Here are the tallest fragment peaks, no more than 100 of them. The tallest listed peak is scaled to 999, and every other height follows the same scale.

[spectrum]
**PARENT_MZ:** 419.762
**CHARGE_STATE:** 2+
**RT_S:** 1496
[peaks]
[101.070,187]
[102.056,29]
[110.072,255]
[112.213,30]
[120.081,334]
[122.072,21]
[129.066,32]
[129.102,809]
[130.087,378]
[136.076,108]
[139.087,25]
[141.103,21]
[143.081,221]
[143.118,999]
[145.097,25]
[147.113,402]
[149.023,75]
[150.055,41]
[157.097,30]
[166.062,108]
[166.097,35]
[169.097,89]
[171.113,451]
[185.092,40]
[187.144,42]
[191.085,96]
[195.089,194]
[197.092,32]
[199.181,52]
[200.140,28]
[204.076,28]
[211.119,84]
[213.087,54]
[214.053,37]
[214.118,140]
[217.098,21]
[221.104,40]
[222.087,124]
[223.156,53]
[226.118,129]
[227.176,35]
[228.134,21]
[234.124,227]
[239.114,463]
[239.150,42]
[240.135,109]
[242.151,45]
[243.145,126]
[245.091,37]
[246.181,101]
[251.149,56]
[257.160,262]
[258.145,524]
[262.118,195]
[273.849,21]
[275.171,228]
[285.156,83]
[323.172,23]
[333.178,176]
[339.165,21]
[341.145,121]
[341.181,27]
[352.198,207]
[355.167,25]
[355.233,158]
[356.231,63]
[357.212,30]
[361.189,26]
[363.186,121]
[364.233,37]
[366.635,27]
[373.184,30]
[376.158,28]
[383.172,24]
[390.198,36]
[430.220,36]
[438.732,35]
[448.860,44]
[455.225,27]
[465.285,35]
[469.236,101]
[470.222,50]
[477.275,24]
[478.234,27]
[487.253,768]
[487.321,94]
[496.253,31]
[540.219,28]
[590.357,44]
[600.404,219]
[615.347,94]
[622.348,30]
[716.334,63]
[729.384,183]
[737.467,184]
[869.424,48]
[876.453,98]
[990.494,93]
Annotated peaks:
| m/z | ion |
|---|---|
| 101.07 | imm Q |
| 110.07 | imm H |
| 129.10 | y_1-H2O |
| 130.09 | y_1-NH3 |
| 147.11 | y_1 |
| 211.12 | a_2 |
| 221.10 | b_2-H2O |
| 239.11 | b_2 |
| 246.18 | y_2 |
| 352.20 | b_3 |
| 355.23 | int. IIQ |
| 356.23 | y_3-H2O |
| 357.21 | y_3-NH3 |
| 364.23 | int. HII |
| 465.29 | b_4 |
| 487.32 | y_4 |
| 600.40 | y_5 |
| 737.47 | y_6 |
Putative peptide: THIIQVK
ID confidence: very high, 99%
Monoisotopic mass: 837.5072 Da
Explained intensity: 31%
Precursor neutral mass: 837.509 Da
Probable co-eluting peptide: VAVNFNKPDQK (3+), giving b_2 171.11, y_2 275.17, y_3 390.20, y_4 487.25, y_5 615.35, y_6 729.38, y_7 876.45, y_8 990.49

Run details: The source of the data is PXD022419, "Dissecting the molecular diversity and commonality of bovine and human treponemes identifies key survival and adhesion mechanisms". Experimental condition: organism: Treponema pedis; material: cell pellet. Cleavage enzyme: trypsin. Analysis was carried out on Q Exactive.